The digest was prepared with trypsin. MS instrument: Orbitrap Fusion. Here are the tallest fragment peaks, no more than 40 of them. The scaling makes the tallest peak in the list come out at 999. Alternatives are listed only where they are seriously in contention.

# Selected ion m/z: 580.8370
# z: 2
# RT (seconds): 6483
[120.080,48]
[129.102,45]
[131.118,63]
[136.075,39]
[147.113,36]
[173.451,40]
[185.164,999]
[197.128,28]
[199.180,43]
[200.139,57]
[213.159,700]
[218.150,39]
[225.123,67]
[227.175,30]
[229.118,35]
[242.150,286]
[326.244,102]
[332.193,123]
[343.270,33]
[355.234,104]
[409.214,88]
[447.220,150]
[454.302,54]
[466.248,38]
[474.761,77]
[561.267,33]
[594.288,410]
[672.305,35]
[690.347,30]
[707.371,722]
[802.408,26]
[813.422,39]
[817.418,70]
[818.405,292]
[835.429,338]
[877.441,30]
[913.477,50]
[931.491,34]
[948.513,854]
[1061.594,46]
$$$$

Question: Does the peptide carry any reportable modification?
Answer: No modifications to list.

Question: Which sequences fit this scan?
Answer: VILQLFDNAK [confident]

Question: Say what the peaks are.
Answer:
* 120.080 = imm(F)
* 129.102 = y1-H2O
* 147.113 = y1
* 185.164 = a2
* 199.180 = int(IL-CO)
* 200.139 = y2-H2O
* 213.159 = b2
* 218.150 = y2
* 227.175 = int(IL)
* 242.150 = int(LQ)
* 326.244 = b3
* 332.193 = y3
* 355.234 = int(ILQ)
* 409.214 = y7-H2O 2+
* 447.220 = y4
* 454.302 = b4
* 466.248 = y8-NH3 2+
* 474.761 = y8 2+
* 594.288 = y5
* 690.347 = y6-NH3
* 707.371 = y6
* 817.418 = y7-H2O
* 818.405 = y7-NH3
* 835.429 = y7
* 931.491 = y8-NH3
* 948.513 = y8
* 1061.594 = y9

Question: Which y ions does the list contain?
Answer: y1, y2, y3, y4, y5, y6, y7, y8 and y9.